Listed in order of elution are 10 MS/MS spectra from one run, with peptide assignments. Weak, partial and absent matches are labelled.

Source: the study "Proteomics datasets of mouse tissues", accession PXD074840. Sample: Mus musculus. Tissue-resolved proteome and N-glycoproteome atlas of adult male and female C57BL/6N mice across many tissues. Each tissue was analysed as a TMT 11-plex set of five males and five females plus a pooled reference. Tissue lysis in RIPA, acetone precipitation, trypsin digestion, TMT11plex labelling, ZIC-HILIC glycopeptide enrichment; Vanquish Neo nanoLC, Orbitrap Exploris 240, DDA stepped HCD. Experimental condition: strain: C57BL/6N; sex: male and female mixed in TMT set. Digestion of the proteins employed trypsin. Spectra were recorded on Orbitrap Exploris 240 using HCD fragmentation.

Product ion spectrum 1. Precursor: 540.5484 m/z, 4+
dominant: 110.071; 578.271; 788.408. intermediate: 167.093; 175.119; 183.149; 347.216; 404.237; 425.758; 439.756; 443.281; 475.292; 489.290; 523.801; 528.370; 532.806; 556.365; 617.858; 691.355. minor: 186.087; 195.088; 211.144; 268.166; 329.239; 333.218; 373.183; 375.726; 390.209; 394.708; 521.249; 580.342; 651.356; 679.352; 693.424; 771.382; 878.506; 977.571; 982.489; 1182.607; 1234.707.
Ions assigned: 175.119: y(1), 390.209: y(4), 521.249: y(5), 578.271: y(6), 691.355: y(7), 788.408: y(8), 394.708: y(8)(2+), 982.489: y(10), 1182.607: y(12), 329.239: b(1), 443.281: b(2), 556.365: b(3), 693.424: b(4), 347.216: b(4)(2+), 375.726: b(5)(2+), 404.237: b(6)(2+), 878.506: b(7), 439.756: b(7)(2+), 977.571: b(8), 489.290: b(8)(2+), 532.806: b(9)(2+), 1234.707: b(11), 617.858: b(11)(2+), 373.183: y(4)-NH3, 771.382: y(8)-NH3, 523.801: b(9)-H2O(2+), 580.342: b(10)-H2O(2+), 528.370: a(3), 167.093: int(HG-CO), 183.149: int(PI-CO), 186.087: int(GGA), 195.088: int(HG), 211.144: int(PI), 268.166: int(PIG), 110.071: Imm-H
First choice: (tmt)-VNIHGGAVSLGHPIGMSGAR
Probability: 0.99
Competing matches: n/a
Modified residues: a TMT 6/10/11-plex tag on the N-terminus | Formula: C90[13C]4H156N29[15N]O26S | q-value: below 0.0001 | Protein match: Acetyl-CoA acetyltransferase, mitochondrial (Acat1, Q8QZT1)

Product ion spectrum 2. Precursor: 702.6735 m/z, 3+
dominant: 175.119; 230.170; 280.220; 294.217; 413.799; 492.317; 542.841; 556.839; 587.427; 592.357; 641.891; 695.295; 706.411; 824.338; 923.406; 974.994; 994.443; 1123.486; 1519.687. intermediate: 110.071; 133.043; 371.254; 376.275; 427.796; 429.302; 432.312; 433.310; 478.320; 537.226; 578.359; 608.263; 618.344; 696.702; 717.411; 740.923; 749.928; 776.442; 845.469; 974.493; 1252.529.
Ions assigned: 175.119: y(1), 695.295: y(12)(2+), 618.344: b(4), 717.411: b(5), 845.469: b(6), 133.043: Imm-C(cam), 230.170: tag ion
First choice: (tmt)-SPFGVQIGEAC(cam)NPNAC(cam)R
Probability: 0.90
Competing matches: n/a
Modified residues: a TMT 6/10/11-plex tag on the N-terminus, carbamidomethylation on C11 and carbamidomethylation on C16 | Formula: C85[13C]4H141N26[15N]O28S2 | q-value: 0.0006 | Protein match: Filamin-B (Flnb, Q80X90)

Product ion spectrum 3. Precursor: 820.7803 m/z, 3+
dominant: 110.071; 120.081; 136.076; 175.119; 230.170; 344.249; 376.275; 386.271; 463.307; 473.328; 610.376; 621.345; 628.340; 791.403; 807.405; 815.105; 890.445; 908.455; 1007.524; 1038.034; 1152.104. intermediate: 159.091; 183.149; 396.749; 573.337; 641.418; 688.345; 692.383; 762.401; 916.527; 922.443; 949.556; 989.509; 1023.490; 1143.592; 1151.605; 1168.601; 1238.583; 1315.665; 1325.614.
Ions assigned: 376.275: y(1), 473.328: y(2), 396.749: y(4)(2+), 1168.601: y(7), 1315.665: y(8), 989.509: y(14)(2+), 1038.034: y(15)(2+), 386.271: b(1), 573.337: b(8)(2+), 815.105: precursor-NH3(3+), 120.081: Imm-F, 136.076: Imm-Y, 230.170: tag ion
First choice: (tmt)-RPPSAFFLFC(cam)SEYRPK(tmt)
Probability: 0.90
Competing matches: n/a
Modified residues: a TMT 6/10/11-plex tag on the N-terminus, carbamidomethylation on C10 and a TMT 6/10/11-plex tag on K16 | Formula: C110[13C]8H176N26[15N]2O27S | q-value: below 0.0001 | Protein match: High mobility group protein B1 (Hmgb1, P63158)

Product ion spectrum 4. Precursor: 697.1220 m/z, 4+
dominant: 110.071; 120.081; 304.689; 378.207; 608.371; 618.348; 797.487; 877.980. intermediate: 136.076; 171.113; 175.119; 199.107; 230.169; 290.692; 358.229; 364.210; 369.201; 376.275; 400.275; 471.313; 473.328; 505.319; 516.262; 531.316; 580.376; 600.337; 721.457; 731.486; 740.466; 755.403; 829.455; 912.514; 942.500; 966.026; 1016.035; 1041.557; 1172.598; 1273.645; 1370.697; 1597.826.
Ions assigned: 376.275: y(1), 505.319: y(2), 731.486: y(4), 829.455: y(11)(2+), 877.980: y(12)(2+), 942.500: y(13)(2+), 1016.035: y(14)(2+), 400.275: b(2), 531.316: b(3), 618.348: b(4), 755.403: b(5), 378.207: b(5)(2+), 516.262: b(7)(2+), 600.337: b(4)-H2O, 369.201: b(5)-H2O(2+), 110.071: Imm-H, 120.081: Imm-F, 136.076: Imm-Y, 230.169: tag ion
First choice: (tmt)-VAMSHFEPSEYIRYDLLEK(tmt)
Probability: 0.99
Competing matches: n/a
Modified residues: a TMT 6/10/11-plex tag on the N-terminus and a TMT 6/10/11-plex tag on K19 | Formula: C122[13C]8H199N27[15N]2O36S | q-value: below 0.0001 | Protein match: Aconitate hydratase, mitochondrial (Aco2, Q99KI0)

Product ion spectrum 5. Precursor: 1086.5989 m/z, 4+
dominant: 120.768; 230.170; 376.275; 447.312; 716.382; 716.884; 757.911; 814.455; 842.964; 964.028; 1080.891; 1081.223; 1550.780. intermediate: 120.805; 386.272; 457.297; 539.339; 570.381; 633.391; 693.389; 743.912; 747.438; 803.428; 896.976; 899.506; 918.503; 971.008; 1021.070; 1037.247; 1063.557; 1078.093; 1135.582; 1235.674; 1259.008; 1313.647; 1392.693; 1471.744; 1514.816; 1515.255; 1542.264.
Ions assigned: 376.275: y(1), 539.339: y(2), 1235.674: y(8), 457.297: b(2), 570.381: b(3), 747.438: b(5)-NH3, 230.170: tag ion
First choice: (tmt)-NIIHGSDSVESAEK(tmt)EIHLWFK(tmt)PEELIDYK(tmt)
Probability: 0.60
Competing matches: something unlisted, probability 0.40

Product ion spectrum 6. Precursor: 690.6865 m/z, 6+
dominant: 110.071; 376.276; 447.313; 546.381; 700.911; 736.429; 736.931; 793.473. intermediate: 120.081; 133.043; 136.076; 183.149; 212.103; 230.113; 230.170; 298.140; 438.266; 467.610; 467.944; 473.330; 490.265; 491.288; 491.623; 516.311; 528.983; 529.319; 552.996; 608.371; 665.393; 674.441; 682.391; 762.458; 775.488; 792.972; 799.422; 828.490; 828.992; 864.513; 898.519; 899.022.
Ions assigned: 376.276: y(1), 799.422: y(4), 438.266: b(2), 682.391: b(4), 490.265: b(7)(2+), 110.071: Imm-H, 120.081: Imm-F, 133.043: Imm-C(cam), 136.076: Imm-Y, 230.170: tag ion
First choice: (tmt)-AHIMPAEFSSC(cam)PLNSDEAVNK(tmt)WLHFYEMK(tmt)
Probability: 0.60
Competing matches: something unlisted, probability 0.40

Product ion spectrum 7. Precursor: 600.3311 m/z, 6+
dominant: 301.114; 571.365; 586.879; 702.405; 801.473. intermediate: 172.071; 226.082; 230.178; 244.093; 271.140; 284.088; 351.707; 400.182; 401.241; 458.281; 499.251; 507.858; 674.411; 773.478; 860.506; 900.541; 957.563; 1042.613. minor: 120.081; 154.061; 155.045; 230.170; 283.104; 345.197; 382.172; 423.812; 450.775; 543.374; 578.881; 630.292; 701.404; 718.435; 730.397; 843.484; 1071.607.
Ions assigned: 423.812: y(3)(2+), 507.858: y(5)(2+), 543.374: y(6)(2+), 571.365: b(3), 718.435: b(4), 1071.607: y(17)-H2O(2+), 120.081: Imm-F, 230.170: tag ion
First choice: (tmt)-IVEFLQSFDEITAMTGDGVNDAPALK(tmt)K(tmt)
Probability: 0.60
Competing matches: something unlisted, probability 0.40

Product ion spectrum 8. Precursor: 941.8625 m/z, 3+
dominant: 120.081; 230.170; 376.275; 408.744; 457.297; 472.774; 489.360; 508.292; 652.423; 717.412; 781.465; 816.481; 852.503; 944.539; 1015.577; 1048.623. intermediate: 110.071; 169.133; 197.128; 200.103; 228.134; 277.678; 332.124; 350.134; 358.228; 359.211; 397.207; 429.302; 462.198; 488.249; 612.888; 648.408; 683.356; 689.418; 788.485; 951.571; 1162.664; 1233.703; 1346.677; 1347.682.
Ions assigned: 376.275: y(1), 489.360: y(2), 652.423: y(3), 781.465: y(4), 852.503: y(5), 951.571: y(6), 1048.623: y(7), 1233.703: y(9), 358.228: b(2), 457.297: b(3), 717.412: b(5), 816.481: b(6), 944.539: b(7), 1015.577: b(8), 1347.682: b(11)-NH3, 429.302: a(3), 689.418: a(5), 788.485: a(6), 169.133: int(VP-CO), 197.128: int(VP), 200.103: int(QA), 228.134: int(VQ), 332.124: int(FDS-H2O), 350.134: int(FDS), 397.207: int(PVAE), 462.198: int(QAFD), 488.249: int(PYVQ), 120.081: Imm-F, 230.170: tag ion
First choice: (tmt)-GAVPYVQAFDSLLANPVAEYLK(tmt)
Probability: 0.99
Competing matches: n/a
Modified residues: a TMT 6/10/11-plex tag on the N-terminus and a TMT 6/10/11-plex tag on K22 | Formula: C127[13C]8H209N27[15N]2O36 | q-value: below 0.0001 | Protein match: Adenylyl cyclase-associated protein 1 (Cap1, P40124)

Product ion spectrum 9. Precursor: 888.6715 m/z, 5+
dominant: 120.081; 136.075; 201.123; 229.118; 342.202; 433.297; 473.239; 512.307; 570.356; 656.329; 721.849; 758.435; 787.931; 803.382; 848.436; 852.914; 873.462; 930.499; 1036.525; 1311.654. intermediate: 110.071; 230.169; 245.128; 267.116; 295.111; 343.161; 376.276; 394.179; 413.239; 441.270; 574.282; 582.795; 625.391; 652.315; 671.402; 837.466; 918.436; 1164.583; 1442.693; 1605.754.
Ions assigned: 652.315: y(6), 848.436: y(8), 787.931: b(10)(2+), 837.466: b(11)(2+), 930.499: b(13)(2+), 343.161: int(ENV), 110.071: Imm-H, 120.081: Imm-F, 136.075: Imm-Y, 230.169: tag ion
First choice: (tmt)-WK(tmt)GENVATTEVADIVGLVDFVEEVNVYGVPVPGHEGR
Probability: 0.60
Competing matches: something unlisted, probability 0.40

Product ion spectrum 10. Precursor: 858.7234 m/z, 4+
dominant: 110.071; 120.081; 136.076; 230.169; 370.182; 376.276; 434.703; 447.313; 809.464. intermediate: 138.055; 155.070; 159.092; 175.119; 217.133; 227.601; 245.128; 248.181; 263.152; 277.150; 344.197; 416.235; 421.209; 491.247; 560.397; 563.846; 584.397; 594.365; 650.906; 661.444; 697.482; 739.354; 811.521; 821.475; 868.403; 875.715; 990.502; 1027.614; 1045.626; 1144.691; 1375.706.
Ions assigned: 376.276: y(1), 447.313: y(2), 560.397: y(3), 661.444: y(4), 821.475: y(5), 584.397: b(4), 697.482: b(5), 811.521: b(6), 1045.626: b(8), 1144.691: b(9), 1027.614: b(8)-H2O, 120.081: Imm-F, 136.076: Imm-Y, 230.169: tag ion
First choice: (tmt)-LGLALNFSVFYYEILNNPELAC(cam)TLAK(tmt)
Probability: 0.90
Competing matches: n/a
Modified residues: a TMT 6/10/11-plex tag on the N-terminus, carbamidomethylation on C22 and a TMT 6/10/11-plex tag on K26 | Formula: C155[13C]8H253N33[15N]2O43S | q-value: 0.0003 | Protein match: 14-3-3 protein theta (Ywhaq, P68254)